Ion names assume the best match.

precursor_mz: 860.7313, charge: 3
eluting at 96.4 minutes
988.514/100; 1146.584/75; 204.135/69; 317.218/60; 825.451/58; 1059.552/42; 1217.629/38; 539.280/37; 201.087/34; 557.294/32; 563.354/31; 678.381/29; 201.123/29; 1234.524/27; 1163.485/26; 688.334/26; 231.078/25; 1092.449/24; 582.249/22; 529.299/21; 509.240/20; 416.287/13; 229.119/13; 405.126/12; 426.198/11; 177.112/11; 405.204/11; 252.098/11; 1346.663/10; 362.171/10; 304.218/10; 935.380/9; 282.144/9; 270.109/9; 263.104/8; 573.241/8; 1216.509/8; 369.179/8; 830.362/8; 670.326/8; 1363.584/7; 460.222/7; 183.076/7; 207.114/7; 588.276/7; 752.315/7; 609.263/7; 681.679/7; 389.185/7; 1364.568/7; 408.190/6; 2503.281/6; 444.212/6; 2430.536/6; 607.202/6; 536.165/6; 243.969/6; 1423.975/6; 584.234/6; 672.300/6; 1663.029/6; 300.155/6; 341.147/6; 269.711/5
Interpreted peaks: y2 +GK = 204.14, y3 +I = 317.22, y4 +V = 416.29, y5 +F = 563.35, y6 +D = 678.38, y7 +F = 825.45, y8 +Y = 988.51, y9 +A = 1059.55, y10 +S = 1146.58, y11 +A = 1217.63, y12 +E = 1346.66, b2 +EV = 229.12, b3 +A = 300.16, b5 +SG = 444.21, b6 +L = 557.29, b7 +M = 688.33, b11 = 1092.45, b12 +A = 1163.49, b13 +A = 1234.52, b3-H2O = 282.14, b4-H2O = 369.18, b5-H2O = 426.20, b6-H2O = 539.28, b7-H2O = 670.33, b13-H2O = 1216.51, a2 = 201.12, a6 = 529.30, internal-AE-H2O = 183.08, internal-AE = 201.09, internal-FD = 263.10, internal-DFV = 362.17, internal-SGLM = 389.19, internal-SSDD = 405.13, internal-FDFV = 509.24
Plausible peptides:
  EVASGLMSSDDAAEASAYFDFVIGK - 0.99
Theoretical neutral mass: 2579.1737 Da; Matched intensity: 79%; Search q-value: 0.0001; Protein: Allophycocyanin alpha chain (apcA, Q01951); Residues: 135-159; Protein's organism: Synechocystis sp.; Neutral mass: 2579.172 Da; Residues the ladder does not order: E1-V2, S4-G5, S8-D11, G24-K25

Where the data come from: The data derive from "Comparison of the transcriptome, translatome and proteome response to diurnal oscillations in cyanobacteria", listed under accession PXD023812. Organism of origin: Synechocystis sp. PCC 6803 substr. GT-I. Sample conditions: strain: PCC 6803 substrain GT-I; material: cells; medium: BG-11; setting: turbidostat photobioreactor, artificial day-night light regime, 7% CO2. Protein cleavage by trypsin. Mass spectrometer Q Exactive HF, fragmentation HCD.